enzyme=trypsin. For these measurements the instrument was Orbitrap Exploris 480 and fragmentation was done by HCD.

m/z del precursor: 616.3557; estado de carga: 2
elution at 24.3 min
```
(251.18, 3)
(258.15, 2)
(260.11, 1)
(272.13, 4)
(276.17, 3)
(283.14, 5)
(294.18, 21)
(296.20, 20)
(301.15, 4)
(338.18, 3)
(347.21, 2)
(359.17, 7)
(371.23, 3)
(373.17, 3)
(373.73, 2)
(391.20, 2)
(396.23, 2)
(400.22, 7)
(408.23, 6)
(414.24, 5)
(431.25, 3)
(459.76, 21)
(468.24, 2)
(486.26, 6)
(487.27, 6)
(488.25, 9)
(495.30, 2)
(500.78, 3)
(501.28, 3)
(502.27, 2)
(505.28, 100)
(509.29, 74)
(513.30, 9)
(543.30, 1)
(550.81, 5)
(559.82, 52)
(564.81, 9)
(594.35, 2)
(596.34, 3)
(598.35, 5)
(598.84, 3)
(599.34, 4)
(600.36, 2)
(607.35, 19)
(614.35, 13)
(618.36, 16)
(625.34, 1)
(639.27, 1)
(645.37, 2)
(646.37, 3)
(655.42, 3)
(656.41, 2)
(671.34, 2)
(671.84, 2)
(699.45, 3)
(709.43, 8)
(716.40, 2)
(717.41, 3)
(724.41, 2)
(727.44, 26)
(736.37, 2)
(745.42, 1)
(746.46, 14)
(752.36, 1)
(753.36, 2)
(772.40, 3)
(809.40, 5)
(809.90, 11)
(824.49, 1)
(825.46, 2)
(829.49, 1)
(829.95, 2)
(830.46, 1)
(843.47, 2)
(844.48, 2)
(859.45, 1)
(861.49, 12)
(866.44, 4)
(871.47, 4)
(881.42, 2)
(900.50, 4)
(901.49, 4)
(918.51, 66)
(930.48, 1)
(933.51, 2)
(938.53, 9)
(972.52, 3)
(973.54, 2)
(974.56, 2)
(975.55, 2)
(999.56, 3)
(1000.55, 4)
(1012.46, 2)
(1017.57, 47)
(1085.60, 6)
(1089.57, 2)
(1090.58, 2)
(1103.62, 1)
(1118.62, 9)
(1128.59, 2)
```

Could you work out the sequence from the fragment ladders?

Converting the precursor at m/z 616.3557 (2+) to neutral mass gives 1230.697 Da.

Take water plus a proton (19.018) as the start and read the y series from the C-terminus:
y2 294.18: +275.16 = perhaps F + K (order unknown)
y3 408.23: +114.05 = N
y4 505.28: +97.05 = P
y5 618.36: +113.08 = L/I
y6 746.46: +128.10 = K
y7 861.49: +115.03 = D
y8 918.51: +57.02 = G
y9 1017.57: +99.06 = V
y10 1118.62: +101.05 = T
Step from the final y ion to the whole peptide (MH+): 113.08 = L/I

b series, N-terminal end first, starting from the mass of a proton (1.007):
b? 371.23: +370.22 = a stretch that the mass alone does not identify
b? 486.26: +115.03 = D
b? 614.35: +128.09 = K
b? 727.44: +113.09 = L/I
b? 824.49: +97.05 = P
b? 938.53: +114.04 = N
b? 1085.60: +147.07 = F
From the last b ion to the whole peptide (MH+ - H2O): 128.09 = K

Peptide: LTVGDKIPNFK | calculated mass: 1230.697 Da. The steps do not tell L from I, so the letters chosen there are not shown by the ladders.

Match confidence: 0.99
Fragment assignments:
  505.28 y4+
  509.29 y9++
  918.51 y8+
  559.82 y10++
  1017.57 y9+
  727.44 b7+
  459.76 y8++
  294.18 y2+
  296.20 b3-H2O+
  607.35 precursor-H2O++
  618.36 y5+
  746.46 y6+
  614.35 b6+
  861.49 y7+
  938.53 b9+
  1118.62 y10+
  488.25 y4-NH3+
  709.43 b7-H2O+
  400.22 int(VGDK)
  359.17 int(PNF)
  1085.60 b10+
  408.23 y3+
  487.27 y4-H2O+
  486.26 b5+
  414.24 int(GDKI)
  550.81 y10-H2O++
  301.15 int(GDK)
  272.13 int(VGD)
  900.50 y8-H2O+
  1000.55 y9-NH3+
  500.78 y9-NH3++
  373.17 int(TVGD)
  596.34 b6-H2O+
  699.45 a7+
  276.17 y2-H2O+
  371.23 b4+
  431.25 y7++
  999.56 y9-H2O+
  258.15 int(TVG)
  391.20 y3-NH3+
  373.73 y6++
  843.47 y7-H2O+
  824.49 b8+
  543.30 b10++